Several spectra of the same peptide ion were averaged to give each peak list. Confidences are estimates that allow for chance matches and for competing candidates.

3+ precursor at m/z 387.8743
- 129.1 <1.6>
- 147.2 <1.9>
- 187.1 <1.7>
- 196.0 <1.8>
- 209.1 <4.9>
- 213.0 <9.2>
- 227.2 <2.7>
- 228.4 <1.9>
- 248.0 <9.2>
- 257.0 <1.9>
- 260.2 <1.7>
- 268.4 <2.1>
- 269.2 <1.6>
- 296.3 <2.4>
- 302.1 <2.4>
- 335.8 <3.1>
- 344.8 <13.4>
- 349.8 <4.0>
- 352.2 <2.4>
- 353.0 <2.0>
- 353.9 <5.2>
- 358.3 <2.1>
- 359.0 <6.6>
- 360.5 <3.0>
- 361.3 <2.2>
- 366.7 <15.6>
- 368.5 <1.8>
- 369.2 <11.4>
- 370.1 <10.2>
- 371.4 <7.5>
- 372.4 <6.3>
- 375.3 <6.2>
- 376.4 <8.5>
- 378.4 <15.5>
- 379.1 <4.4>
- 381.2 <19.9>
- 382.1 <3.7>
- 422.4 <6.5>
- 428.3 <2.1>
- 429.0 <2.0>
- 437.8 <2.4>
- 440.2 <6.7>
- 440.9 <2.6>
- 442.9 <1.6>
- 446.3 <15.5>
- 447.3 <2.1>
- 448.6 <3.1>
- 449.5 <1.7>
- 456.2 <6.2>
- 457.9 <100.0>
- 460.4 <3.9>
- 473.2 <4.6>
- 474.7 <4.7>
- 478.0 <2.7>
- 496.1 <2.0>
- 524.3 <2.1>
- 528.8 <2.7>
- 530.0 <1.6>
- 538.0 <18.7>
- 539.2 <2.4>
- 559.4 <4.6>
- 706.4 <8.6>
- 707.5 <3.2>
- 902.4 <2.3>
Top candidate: SC[Carbamidomethyl]AHFLSVIK [secure, 99%]
Elemental formula: C52H84N14O14S; Monoisotopic mass: 1160.6012 Da; Matched intensity: 48%; Species: Schizosaccharomyces pombe; Order not fixed by the main ion series: S7-V8, I9-K10
Peak assignments:
- 129.1 <1.6> "none"
- 147.2 <1.9> "none"
- 187.1 <1.7> "none"
- 196.0 <1.8> "none"
- 209.1 <4.9> "none"
- 213.0 <9.2> "none"
- 227.2 <2.7> "none"
- 228.4 <1.9> "none"
- 248.0 <9.2> "b2"
- 257.0 <1.9> "none"
- 260.2 <1.7> "y2"
- 268.4 <2.1> "none"
- 269.2 <1.6> "none"
- 296.3 <2.4> "none"
- 302.1 <2.4> "none"
- 335.8 <3.1> "none"
- 344.8 <13.4> "y6-H2O 2+"
- 349.8 <4.0> "none"
- 352.2 <2.4> "none"
- 353.0 <2.0> "none"
- 353.9 <5.2> "y6 2+"
- 358.3 <2.1> "none"
- 359.0 <6.6> "none"
- 360.5 <3.0> "none"
- 361.3 <2.2> "none"
- 366.7 <15.6> "none"
- 368.5 <1.8> "none"
- 369.2 <11.4> "none"
- 370.1 <10.2> "none"
- 371.4 <7.5> "none"
- 372.4 <6.3> "none"
- 375.3 <6.2> "none"
- 376.4 <8.5> "none"
- 378.4 <15.5> "none"
- 379.1 <4.4> "none"
- 381.2 <19.9> "none"
- 382.1 <3.7> "none"
- 422.4 <6.5> "y7 2+"
- 428.3 <2.1> "y4-H2O"
- 429.0 <2.0> "none"
- 437.8 <2.4> "none"
- 440.2 <6.7> "none"
- 440.9 <2.6> "none"
- 442.9 <1.6> "none"
- 446.3 <15.5> "y4"
- 447.3 <2.1> "y4 iso1"
- 448.6 <3.1> "none"
- 449.5 <1.7> "none"
- 456.2 <6.2> "b4"
- 457.9 <100.0> "y8 2+"
- 460.4 <3.9> "none"
- 473.2 <4.6> "none"
- 474.7 <4.7> "none"
- 478.0 <2.7> "none"
- 496.1 <2.0> "none"
- 524.3 <2.1> "none"
- 528.8 <2.7> "none"
- 530.0 <1.6> "none"
- 538.0 <18.7> "y9 2+"
- 539.2 <2.4> "none"
- 559.4 <4.6> "y5"
- 706.4 <8.6> "y6"
- 707.5 <3.2> "y6 iso1"
- 902.4 <2.3> "b8"

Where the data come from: The sample originates from Schizosaccharomyces pombe. Fragmentation by CID. MS2 resolution: low (0.5 m/z tolerance).